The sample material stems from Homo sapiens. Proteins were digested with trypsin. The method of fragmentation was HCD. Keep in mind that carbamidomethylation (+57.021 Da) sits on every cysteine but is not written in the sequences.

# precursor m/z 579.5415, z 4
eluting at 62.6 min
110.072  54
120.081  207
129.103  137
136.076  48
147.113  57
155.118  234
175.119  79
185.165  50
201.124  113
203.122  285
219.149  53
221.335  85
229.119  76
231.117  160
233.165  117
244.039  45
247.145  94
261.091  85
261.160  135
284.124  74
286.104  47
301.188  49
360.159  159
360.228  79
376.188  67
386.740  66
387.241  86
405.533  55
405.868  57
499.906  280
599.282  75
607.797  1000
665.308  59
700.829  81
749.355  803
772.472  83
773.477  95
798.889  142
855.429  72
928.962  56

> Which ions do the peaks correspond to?
y(1) +R (175.119); y(9)++ (607.797); y(9)+++ (405.533); y(10)++ +D (665.308); y(11)++ +A (700.829); y(12)++ +P (749.355); y(12)+++ (499.906); y(13)++ +V (798.889); y(14)++ +L (855.429); y(15)++ +F (928.962); b(2) +VM (231.117); b(3) +E (360.159); y(9)-NH3++ (599.282); a(2) (203.122); int(EV-CO) (201.124); int(VF-CO) (219.149); int(EV) (229.119); int(FL-CO) (233.165); int(VF) (247.145); int(ME) (261.091); int(FL) (261.160); int(PAD) (284.124); int(VFL) (360.228); int(EVF) (376.188); imm H (110.072); imm F (120.081); imm Y (136.076); y(9)+++ M+1 (405.868)

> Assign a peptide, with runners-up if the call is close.
VMEVFLVPADPHCRPTQYR
Posterior probability: 99%